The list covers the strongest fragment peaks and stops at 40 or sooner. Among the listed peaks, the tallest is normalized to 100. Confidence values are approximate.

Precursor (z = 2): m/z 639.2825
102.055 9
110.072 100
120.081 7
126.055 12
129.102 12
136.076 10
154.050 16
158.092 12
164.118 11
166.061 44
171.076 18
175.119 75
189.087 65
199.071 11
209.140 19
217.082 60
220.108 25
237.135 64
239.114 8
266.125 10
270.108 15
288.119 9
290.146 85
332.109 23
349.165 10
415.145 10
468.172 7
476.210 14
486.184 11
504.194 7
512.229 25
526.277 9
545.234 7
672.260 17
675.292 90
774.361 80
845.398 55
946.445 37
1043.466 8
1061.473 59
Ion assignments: {"y1": 175.119, "y3": 349.165, "y4": 512.229, "y5": 675.292, "y6": 774.361, "y7": 845.398, "y8": 946.445, "y9": 1061.473, "b2": 217.082, "b3": 332.109, "b5": 504.194, "y1-NH3": 158.092, "y9-H2O": 1043.466, "b2-H2O": 199.071, "b4-H2O": 415.145, "b5-H2O": 486.184, "a2": 189.087, "internal DTA-H2O": 270.108, "internal DTA": 288.119, "E immonium": 102.055, "Y immonium": 136.076}
Sequence: SEDTAVYYCAR [0.90]
Mods: none; Formula: C54H80N14O20S; Precursor mass error: +8.6 ppm; Backbone bonds with an ion: 8 of 10

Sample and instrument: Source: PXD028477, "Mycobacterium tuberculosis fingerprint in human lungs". Species listed for the study: Homo sapiens and Mycobacterium tuberculosis H37Rv. Sample details: material: exhaled breath condensate; extract: total protein, trypsin digest. Peptides were produced with trypsin as the protease. Acquired on Q Exactive HF-X.